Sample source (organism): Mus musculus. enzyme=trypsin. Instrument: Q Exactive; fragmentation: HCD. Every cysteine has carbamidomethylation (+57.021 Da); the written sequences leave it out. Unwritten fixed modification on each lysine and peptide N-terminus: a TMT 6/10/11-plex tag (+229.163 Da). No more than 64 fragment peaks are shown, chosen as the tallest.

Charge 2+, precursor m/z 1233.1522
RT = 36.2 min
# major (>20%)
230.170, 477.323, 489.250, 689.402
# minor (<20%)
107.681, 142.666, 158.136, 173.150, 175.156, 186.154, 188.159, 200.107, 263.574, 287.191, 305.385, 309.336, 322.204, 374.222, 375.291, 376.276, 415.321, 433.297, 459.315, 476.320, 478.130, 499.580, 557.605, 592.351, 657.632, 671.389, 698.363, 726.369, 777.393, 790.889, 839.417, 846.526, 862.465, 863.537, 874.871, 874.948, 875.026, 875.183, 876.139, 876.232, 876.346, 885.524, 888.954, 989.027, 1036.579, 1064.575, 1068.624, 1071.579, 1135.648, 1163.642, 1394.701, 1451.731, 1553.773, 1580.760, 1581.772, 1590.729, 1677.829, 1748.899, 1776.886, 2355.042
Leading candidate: GSDKW[+31.9898]VACGEPVPDTK
Match probability: 90%
Runners-up: none
Precursor mass error: +0.9 ppm
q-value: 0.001
Species: Mus musculus
Measured neutral mass: 2464.290 Da
Order not shown by the fragments: K4-W5, A7-C8
Ion assignments: y2 = 477.323; y4 = 689.402; intact tag = 230.170; b3 = 489.250; y6 = 885.524; y1 = 376.276; b5 = 1064.575; b10^2+ = 790.889; b10 M+1 = 1581.772; b10 = 1580.760; a6 = 1135.648; y4-18 = 671.389; a5 = 1036.579; b12 = 1776.886; b12^2+ = 888.954; b8 = 1394.701; y13^2+ = 989.027; y3 = 592.351; y2-18 = 459.315; b6 = 1163.642; b9^2+ = 726.369; b11 = 1677.829; b11^2+ = 839.417; y8 = 1071.579; b9 = 1451.731; a12 = 1748.899; b2 = 374.222; b1 = 287.191